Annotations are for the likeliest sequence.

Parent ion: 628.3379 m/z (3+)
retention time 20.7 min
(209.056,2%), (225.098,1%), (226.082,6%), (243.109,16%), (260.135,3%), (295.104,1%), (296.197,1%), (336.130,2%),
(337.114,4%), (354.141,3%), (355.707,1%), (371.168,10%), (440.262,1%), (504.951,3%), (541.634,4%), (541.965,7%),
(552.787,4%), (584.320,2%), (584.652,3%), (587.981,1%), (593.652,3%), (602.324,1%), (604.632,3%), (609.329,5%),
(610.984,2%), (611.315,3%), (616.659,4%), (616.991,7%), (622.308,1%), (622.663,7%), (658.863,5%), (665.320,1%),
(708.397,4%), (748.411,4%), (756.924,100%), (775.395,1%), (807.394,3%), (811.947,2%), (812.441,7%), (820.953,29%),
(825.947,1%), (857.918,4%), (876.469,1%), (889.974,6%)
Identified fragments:
y4	440.262
y6²⁺ +NR	355.707
y9²⁺ +HQE	552.787
y10²⁺ +I	609.329
y11²⁺ +V	658.863
y12²⁺ +V	708.397
y13²⁺ +P	756.924
y13³⁺	504.951
y14²⁺ +Q	820.953
b2 +NQ	243.109
b3 +Q	371.168
y13-NH3²⁺	748.411
y14-H2O²⁺	811.947
y14-NH3²⁺	812.441
y15-NH3²⁺	876.469
b2-H2O	225.098
b2-NH3	226.082
b3-NH3	354.141
parent-NH3³⁺	622.663
int PVV	296.197
First choice: NQQPVVIHQENRPAPR, probability 99%
PTMs: none
Molecular formula: C80H131N29O24
Monoisotopic mass: 1881.9922 Da
Mass error: -0.2 ppm
Intensity explained: 75%
Backbone bonds with an ion: 8 of 15
Protein's organism: Chlamydomonas reinhardtii
Neutral mass: 1881.992 Da
Residues whose order the peaks leave open: N1-Q2, H8-E10, N11-R12, P13-R16

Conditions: The biological material was derived from Chlamydomonas reinhardtii. The sample: strain: CC-4422 (dhc1b-3, mt+); genotype: dhc1b-3 temperature-sensitive dynein-2 heavy chain mutant; material: cilia; treatment: 34 °C for 10 hours, in situ DSSO cross-linking; medium: Tris-acetate-phosphate (TAP); extract: DSSO cross-linked peptides, size exclusion chromatography fraction; fraction: SEC B12. The protease here was trypsin. Run on Orbitrap Eclipse.